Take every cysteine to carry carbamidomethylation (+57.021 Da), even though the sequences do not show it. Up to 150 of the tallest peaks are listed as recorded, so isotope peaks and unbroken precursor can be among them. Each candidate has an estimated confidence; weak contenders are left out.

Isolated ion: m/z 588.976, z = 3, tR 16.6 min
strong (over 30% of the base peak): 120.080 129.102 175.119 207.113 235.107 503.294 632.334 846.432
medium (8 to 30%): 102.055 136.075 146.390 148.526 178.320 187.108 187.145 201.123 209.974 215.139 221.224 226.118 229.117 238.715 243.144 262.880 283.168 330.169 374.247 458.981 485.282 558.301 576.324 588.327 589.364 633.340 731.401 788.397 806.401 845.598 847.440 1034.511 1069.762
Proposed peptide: FSNKVETIDVEEAKR [confident, 99%]
Modifications: none | Calculated monoisotopic mass: 1763.9054 Da | Explained intensity: 67% | Bonds covered: 8 of 14 | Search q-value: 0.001 | Protein: DNA replication licensing factor mcm4-B (mcm4-b, P30664) | Position in protein: 749-763 | Precursor neutral mass: 1763.906 Da | Order taken from the database: F1-S2, N3-T7, A13-K14
Interpreted peaks:
m/z 102.055: immonium E
m/z 120.080: immonium F
m/z 175.119: y1
m/z 187.145: TI-CO internal
m/z 201.123: VE-CO internal
m/z 207.113: a2
m/z 215.139: TI internal
m/z 229.117: VE internal
m/z 235.107: b2
m/z 243.144: y4-H2O²⁺
m/z 374.247: y3
m/z 485.282: y4-H2O
m/z 503.294: y4
m/z 558.301: b5-H2O
m/z 632.334: y5
m/z 633.340: y5+i
m/z 731.401: y6
m/z 788.397: b7-H2O
m/z 806.401: b7
m/z 846.432: y7
m/z 847.440: y7+i
m/z 1034.511: b9

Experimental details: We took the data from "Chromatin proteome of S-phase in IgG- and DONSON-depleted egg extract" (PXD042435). Origin (species): Xenopus laevis. The sample: material: egg extract replicating chromatin; fraction: band 06. Digestion enzyme: trypsin. MS used: Orbitrap Fusion Lumos.